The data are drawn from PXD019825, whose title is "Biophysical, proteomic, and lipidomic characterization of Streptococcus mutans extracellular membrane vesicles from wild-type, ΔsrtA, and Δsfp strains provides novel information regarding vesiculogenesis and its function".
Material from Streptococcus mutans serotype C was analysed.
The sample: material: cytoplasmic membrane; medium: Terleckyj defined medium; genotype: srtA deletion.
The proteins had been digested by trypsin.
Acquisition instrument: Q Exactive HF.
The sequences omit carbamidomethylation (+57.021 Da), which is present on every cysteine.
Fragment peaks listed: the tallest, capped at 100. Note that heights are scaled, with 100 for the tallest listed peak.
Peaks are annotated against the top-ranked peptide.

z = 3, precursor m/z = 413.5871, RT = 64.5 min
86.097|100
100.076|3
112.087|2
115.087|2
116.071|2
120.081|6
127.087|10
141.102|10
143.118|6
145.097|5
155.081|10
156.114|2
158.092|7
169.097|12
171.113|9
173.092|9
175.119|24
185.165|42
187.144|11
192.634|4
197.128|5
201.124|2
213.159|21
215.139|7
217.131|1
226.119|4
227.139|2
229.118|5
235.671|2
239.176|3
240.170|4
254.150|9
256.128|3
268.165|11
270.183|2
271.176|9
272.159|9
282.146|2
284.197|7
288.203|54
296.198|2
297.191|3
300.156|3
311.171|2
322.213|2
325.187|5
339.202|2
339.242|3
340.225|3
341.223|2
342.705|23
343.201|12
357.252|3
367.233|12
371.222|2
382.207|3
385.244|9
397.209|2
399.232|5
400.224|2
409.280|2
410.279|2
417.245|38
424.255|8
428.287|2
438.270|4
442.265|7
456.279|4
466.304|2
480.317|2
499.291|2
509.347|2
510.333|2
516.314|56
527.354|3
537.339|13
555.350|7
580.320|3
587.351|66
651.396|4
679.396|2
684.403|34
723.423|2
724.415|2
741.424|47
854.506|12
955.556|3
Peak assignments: 175.119: y1 +R, 288.203: y2 +I, 417.245: y3 +E, 516.314: y4 +V, 587.351: y5 +A, 684.403: y6 +P, 342.705: y6++, 741.424: y7 +G, 854.506: y8 +L, 955.556: y9 +T, 213.159: b2 +IV, 284.197: b3 +A, 385.244: b4 +T, 555.350: b6 +LG, 158.092: y1-NH3, 271.176: y2-NH3, 399.232: y3-H2O, 499.291: y4-NH3, 367.233: b4-H2O, 480.317: b5-H2O, 537.339: b6-H2O, 185.165: a2, 357.252: a4, 527.354: a6, 127.087: internal-GP-CO, 141.102: internal-PA-CO, 143.118: internal-VA-CO, 145.097: internal-AT-CO, 155.081: internal-GP, 169.097: internal-PA, 171.113: internal-VA, 173.092: internal-AT, 187.144: internal-TL-CO, 197.128: internal-TL-H2O, 201.124: internal-VE-CO, 215.139: internal-TL, 226.119: internal-GPA, 229.118: internal-VE, 254.150: internal-VAT-H2O, 268.165: internal-LGP, 272.159: internal-VAT, 282.146: internal-AVE-H2O, 300.156: internal-AVE, 325.187: internal-GPAV, 339.202: internal-LGPA, 397.209: internal-PAVE, 86.097: imm. L/I, 112.087: imm. R-NH3
Putative peptide: IVATLGPAVEIR
Estimated probability: 99%
Other possibilities: n/a
Monoisotopic mass: 1237.7394 Da; Error: +0.0 ppm; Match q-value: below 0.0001; Species: Streptococcus mutans; Measured neutral mass: 1237.739 Da; Residues the ladder does not order: I1-V2